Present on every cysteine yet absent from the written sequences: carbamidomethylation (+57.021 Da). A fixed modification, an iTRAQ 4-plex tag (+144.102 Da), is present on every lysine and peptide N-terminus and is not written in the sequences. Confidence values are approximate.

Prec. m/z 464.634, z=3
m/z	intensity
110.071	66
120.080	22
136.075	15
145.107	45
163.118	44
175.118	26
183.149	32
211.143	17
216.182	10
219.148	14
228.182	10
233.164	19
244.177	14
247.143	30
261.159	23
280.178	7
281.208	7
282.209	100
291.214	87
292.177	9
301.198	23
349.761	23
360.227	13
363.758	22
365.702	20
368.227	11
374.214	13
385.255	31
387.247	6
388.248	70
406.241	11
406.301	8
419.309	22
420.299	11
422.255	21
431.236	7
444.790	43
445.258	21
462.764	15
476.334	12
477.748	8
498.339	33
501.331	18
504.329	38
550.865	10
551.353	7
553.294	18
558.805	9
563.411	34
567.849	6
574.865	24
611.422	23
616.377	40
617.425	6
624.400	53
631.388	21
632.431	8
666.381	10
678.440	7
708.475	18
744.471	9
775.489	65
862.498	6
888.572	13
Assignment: VFLLPDKK [0.99]
PTMs: only the fixed ones
Chemical formula: C59[13C]9H114N13[15N]3O14
Calculated mass: 1390.8913 Da
Explained intensity: 41%
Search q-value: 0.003
Measured neutral mass: 1390.880 Da
Ion assignments: {"immonium F": 120.08, "whole tag": 145.11, "a_1": 216.18, "b_1": 244.18, "y_2²⁺": 282.21, "y_1": 291.21, "y_4²⁺": 388.25, "y_5²⁺": 444.79, "a_3": 476.33, "y_6²⁺": 501.33, "b_3": 504.33, "y_2": 563.41, "y_7²⁺": 574.87, "y_3": 678.44, "y_4": 775.49, "y_5": 888.57}

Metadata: Organism: Homo sapiens. iTRAQ 4-plex labelled peptides from HCT116 clones, SCX fractionation, reversed-phase LC-MS/MS on LTQ Orbitrap Velos with HCD (and CID) fragmentation. Sample details: strain: HCT116; material: cells; health: colorectal cancer; itraq mix: metastatic clone (116, 117) vs non-metastatic parent clone (114, 115). Enzyme used for proteolysis: trypsin. These spectra were measured on LTQ Orbitrap Velos.